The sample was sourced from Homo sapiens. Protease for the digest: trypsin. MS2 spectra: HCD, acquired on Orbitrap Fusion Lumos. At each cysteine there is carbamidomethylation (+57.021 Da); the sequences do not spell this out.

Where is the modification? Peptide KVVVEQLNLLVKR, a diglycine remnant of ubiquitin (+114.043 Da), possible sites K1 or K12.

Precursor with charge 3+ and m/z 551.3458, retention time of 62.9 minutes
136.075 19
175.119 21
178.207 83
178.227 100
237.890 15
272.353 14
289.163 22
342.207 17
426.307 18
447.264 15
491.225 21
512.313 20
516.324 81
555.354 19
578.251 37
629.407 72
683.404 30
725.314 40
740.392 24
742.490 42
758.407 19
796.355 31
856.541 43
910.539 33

So it is K12: KVVVEQLNLLVK(gg)R. K12 fits y3 at 516.324, y4 at 629.407 and y6 at 856.541; the alternative, K1, fails to.

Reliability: high, 99%
What each peak is:
516.32  y3
629.41  y4
856.54  y6
742.49  y5
910.54  b8
683.40  b6
175.12  y1
512.31  b9++
555.35  b5
426.31  b4
342.21  b6++
447.26  b8-NH3++